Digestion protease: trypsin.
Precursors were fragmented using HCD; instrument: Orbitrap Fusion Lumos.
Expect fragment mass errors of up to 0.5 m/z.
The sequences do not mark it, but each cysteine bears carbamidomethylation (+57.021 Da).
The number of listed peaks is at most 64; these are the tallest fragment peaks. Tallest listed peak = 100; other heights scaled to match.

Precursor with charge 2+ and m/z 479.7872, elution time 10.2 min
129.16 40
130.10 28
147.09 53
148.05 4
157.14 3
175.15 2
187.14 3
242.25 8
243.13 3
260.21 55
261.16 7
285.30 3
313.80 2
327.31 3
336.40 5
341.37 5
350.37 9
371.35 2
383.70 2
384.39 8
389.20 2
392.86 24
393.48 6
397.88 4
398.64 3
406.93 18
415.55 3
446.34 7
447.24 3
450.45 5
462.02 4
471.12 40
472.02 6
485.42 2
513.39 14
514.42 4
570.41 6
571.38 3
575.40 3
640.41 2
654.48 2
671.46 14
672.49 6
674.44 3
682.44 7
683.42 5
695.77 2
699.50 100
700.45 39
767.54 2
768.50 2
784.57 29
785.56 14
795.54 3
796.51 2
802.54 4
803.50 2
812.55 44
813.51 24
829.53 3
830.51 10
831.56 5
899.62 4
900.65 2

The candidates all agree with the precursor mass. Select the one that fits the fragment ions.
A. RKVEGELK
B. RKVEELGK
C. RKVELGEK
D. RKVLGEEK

A, i.e. RKVEGELK. Matched b and y ions by option: 15 for A, 10 for B, 12 for C and 10 for D.

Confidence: 99%
Assigned peaks: 147.09 is y1; 260.21 is y2; 389.20 is y3; 446.34 is y4; 575.40 is y5; 674.44 is y6; 802.54 is y7; 285.30 is b2; 384.39 is b3; 513.39 is b4; 570.41 is b5; 699.50 is b6; 350.37 is b6^2; 812.55 is b7; 406.93 is b7^2; 242.25 is y2-H2O; 371.35 is y3-H2O; 392.86 is y7-H2O^2; 682.44 is b6-NH3; 795.54 is b7-NH3; 129.16 is a1; 671.46 is a6; 784.57 is y7-H2O or a7; 471.12 is prec-H2O^2; 447.24 is y4+i; 514.42 is b4+i; 571.38 is b5+i; 700.45 is b6+i; 803.50 is y7+i; 813.51 is b7+i